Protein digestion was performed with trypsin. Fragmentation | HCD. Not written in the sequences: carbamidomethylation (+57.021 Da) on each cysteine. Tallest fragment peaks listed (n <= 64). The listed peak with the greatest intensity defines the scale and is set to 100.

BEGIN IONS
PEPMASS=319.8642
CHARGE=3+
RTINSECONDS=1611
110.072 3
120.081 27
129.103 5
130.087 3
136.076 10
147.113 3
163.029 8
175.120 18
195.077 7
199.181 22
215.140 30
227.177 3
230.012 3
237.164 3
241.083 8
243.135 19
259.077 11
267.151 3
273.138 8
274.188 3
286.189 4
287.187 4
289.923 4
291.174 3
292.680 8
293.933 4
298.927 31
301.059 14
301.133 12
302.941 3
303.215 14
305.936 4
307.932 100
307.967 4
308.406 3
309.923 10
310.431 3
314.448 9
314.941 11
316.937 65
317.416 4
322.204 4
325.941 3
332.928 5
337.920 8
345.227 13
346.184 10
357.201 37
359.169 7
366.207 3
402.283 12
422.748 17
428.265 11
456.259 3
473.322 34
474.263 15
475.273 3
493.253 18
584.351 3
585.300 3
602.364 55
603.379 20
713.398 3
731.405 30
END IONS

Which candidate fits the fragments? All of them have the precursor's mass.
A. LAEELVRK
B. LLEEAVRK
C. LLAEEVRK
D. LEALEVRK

B, LLEEAVRK.

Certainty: firm
Fragment matches: [(602.364, "y5"), (357.201, "y6-H2O(2+)"), (473.322, "y4"), (731.405, "y6"), (199.181, "a2"), (422.748, "y7(2+)"), (303.215, "y2"), (402.283, "y3"), (292.680, "y5-H2O(2+)"), (129.103, "y1-H2O"), (286.189, "y2-NH3"), (366.207, "y6(2+)"), (237.164, "y4(2+)"), (713.398, "y6-H2O"), (584.351, "y5-H2O"), (147.113, "y1"), (227.177, "b2"), (130.087, "y1-NH3"), (456.259, "int(EAVR)")]